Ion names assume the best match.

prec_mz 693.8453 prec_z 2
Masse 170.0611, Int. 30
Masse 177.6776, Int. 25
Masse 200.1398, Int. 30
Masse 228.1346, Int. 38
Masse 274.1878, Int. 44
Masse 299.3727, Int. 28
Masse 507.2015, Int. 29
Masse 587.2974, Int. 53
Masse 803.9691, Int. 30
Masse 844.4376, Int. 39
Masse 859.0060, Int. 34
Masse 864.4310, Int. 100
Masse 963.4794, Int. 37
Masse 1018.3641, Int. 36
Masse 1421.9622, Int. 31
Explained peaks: {"y5": 587.2974, "y7": 844.4376, "b2": 228.1346, "a2": 200.1398}
Hits:
* NLEWKEPPSMR (fairly high, 90%)
Modified residues: none; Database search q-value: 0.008; Organism: Mus musculus; Precursor neutral mass: 1385.676 Da

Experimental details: Material from Mus musculus was analysed. Proteins were proteolysed with trypsin. Instrument: Orbitrap Exploris 480; fragmentation: HCD.